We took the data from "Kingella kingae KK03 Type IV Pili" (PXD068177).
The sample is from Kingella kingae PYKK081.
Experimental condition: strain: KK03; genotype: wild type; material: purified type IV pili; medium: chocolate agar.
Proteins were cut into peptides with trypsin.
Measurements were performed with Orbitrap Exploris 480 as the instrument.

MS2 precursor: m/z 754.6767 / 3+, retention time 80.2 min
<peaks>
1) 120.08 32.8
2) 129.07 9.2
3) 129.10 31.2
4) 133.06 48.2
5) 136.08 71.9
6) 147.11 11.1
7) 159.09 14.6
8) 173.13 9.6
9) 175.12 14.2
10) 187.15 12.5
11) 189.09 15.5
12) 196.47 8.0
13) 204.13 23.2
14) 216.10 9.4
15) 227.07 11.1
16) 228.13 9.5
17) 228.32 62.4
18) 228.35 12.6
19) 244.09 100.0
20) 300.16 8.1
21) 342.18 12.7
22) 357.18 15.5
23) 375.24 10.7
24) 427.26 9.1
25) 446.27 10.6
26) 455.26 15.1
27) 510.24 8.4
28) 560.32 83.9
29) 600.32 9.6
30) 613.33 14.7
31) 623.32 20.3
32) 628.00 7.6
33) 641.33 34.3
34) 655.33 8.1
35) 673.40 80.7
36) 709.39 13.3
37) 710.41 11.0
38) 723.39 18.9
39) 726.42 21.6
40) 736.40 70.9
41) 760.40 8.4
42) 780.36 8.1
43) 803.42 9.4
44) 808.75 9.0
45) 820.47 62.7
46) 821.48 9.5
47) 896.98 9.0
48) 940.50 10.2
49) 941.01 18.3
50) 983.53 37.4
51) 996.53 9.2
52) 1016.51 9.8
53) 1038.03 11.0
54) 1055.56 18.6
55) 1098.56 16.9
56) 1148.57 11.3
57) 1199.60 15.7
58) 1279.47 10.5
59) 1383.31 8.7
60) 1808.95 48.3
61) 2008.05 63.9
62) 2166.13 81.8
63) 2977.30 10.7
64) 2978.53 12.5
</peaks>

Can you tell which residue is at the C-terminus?
Residue: arginine (R).

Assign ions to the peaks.
175.12 [y1 +R]; 375.24 [y3 +TV]; 446.27 [y4 +A]; 560.32 [y5 +N]; 673.40 [y6 +I]; 820.47 [y7 +F]; 983.53 [y8 +Y]; 1098.56 [y9 +D]; 1199.60 [y10 +T]; 189.09 [b2 +TS]; 120.08 [immonium F]; 136.08 [immonium Y]

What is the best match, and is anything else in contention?
  TSIDDSNNSETDYFINATVR: high

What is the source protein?
Tfp pilus assembly protein PilW (NCTC10529_01295, A0AAX2J5G7), residues 323 to 342.

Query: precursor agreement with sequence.
Theoretical m/z = 754.6767, thus error = -0.1 ppm.

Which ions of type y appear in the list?
y1, y3, y4, y5, y6, y7, y8, y9 and y10.